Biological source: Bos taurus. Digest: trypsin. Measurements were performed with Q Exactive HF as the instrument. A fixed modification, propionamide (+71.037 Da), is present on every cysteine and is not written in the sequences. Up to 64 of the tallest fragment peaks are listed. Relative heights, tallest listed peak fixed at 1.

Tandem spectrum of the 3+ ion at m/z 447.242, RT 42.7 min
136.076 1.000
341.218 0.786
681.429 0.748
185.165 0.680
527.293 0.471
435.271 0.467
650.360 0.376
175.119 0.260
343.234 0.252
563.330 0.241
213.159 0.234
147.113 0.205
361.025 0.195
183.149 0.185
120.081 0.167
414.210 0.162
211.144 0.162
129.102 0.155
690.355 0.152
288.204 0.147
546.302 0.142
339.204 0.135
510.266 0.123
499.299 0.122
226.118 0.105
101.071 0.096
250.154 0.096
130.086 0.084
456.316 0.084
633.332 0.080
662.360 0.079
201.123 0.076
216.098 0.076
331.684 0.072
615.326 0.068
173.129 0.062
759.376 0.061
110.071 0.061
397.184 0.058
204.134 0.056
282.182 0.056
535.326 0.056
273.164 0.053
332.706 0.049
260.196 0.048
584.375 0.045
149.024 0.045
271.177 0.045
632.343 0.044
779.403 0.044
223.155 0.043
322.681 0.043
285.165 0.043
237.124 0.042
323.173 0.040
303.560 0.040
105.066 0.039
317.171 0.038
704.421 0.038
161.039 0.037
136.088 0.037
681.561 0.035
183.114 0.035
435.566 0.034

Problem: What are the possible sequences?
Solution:
1. QRELYSQFLR (0.99)

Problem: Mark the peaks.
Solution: imm. Y at 136.076, b4 at 527.293, y3 at 435.271, y5 at 650.360, y1 at 175.119, y4 at 563.330, imm. F at 120.081, b3 at 414.210, b5 at 690.355, y2 at 288.204, y4-NH3 at 546.302, b4-NH3 at 510.266, a4 at 499.299, a1 at 101.071, y5-NH3 at 633.332, a5 at 662.360, SQ internal at 216.098, b6-H2O at 759.376, b3-NH3 at 397.184, y2-NH3 at 271.177, b2 at 285.165, y5-NH3(2+) at 317.171

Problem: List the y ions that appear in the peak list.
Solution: y1, y2, y3, y4 and y5.

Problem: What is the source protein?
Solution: TBC1 domain family member 13 (TBC1D13, A0AAA9SJI3), residues 144 to 153.